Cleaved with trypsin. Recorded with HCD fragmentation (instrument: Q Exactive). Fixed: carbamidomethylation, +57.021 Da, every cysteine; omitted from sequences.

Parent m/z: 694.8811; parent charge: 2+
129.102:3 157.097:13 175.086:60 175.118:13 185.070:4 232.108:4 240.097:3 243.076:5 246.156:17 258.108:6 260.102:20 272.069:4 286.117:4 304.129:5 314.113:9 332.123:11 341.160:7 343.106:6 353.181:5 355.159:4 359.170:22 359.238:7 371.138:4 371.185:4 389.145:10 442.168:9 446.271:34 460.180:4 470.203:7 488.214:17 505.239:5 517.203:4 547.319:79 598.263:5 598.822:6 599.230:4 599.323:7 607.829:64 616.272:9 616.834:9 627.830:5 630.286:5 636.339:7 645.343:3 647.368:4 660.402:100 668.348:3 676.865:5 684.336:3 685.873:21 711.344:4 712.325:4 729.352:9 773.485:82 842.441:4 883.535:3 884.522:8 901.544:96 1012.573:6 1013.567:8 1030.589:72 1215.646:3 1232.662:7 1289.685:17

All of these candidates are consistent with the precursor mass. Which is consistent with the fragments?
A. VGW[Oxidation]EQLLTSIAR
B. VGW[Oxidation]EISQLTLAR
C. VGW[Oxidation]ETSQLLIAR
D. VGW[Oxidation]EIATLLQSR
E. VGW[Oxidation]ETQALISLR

Chosen: A (VGW[Oxidation]EQLLTSIAR).

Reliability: probable, 90%
Fragment assignments:
y1	175.118
y2	246.156
y3	359.238
y4	446.271
y5	547.319
y6	660.402
y7	773.485
y8	901.544
y9	1030.589
y10	1232.662
y10^2	616.834
y11	1289.685
y11^2	645.343
b2	157.097
b3	359.170
b4	488.214
b5	616.272
b6	729.352
b7	842.441
y8-18	883.535
y8-17	884.522
y9-18	1012.573
y9-17	1013.567
y10-18^2	607.829
y11-18^2	636.339
b3-18	341.160
b4-18	470.203
b5-18	598.263
b6-18	711.344
b6-17	712.325
a2	129.102
precursor-18^2	685.873
internal-GW[Oxidation]-28	232.108
internal-EQ-18	240.097
internal-EQ	258.108
internal-GW[Oxidation]	260.102
internal-W[Oxidation]E-28	304.129
internal-W[Oxidation]E-18	314.113
internal-W[Oxidation]E	332.123
internal-GW[Oxidation]E	389.145
internal-W[Oxidation]EQ-18	442.168
internal-W[Oxidation]EQ	460.180
internal-GW[Oxidation]EQ	517.203